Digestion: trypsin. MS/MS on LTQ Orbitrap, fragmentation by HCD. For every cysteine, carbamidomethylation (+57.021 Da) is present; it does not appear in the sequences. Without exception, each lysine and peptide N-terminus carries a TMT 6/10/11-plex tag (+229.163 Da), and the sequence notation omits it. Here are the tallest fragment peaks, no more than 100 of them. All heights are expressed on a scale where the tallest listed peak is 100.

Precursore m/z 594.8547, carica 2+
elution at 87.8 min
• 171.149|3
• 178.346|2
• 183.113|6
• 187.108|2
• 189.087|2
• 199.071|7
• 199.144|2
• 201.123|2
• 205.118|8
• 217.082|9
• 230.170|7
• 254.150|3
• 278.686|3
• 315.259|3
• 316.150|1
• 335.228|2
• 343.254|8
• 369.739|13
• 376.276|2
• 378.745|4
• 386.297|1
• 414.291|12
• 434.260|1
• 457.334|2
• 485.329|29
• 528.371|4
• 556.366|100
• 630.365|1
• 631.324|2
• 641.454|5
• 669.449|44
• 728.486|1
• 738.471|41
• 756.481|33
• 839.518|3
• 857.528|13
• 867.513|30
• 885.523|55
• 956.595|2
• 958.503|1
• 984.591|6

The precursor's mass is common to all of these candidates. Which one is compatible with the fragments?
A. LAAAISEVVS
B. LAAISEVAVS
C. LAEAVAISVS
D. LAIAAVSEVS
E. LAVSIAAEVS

LAAAISEVVS, option A. Matched b and y fragment ions: 9 for A, 5 for B, 4 for C, 5 for D and 4 for E.

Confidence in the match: very high, 99%
Fragment assignments: VV-CO internal (171.149), IS-H2O internal (183.113), y2-H2O (187.108), SE-CO internal (189.087), SE-H2O internal (199.071), VV internal (199.144), IS internal (201.123), y2 (205.118), SE internal (217.082), cleaved tag (230.170), a1 (315.259), SEV internal (316.150), b1 (343.254), a2 (386.297), b2 (414.291), a3 (457.334), b3 (485.329), a4 (528.371), b4 (556.366), a5 (641.454), b5 (669.449), a6 (728.486), b6-H2O (738.471), b6 (756.481), a7 (857.528), b7-H2O (867.513), b7 (885.523), a8 (956.595), b8 (984.591)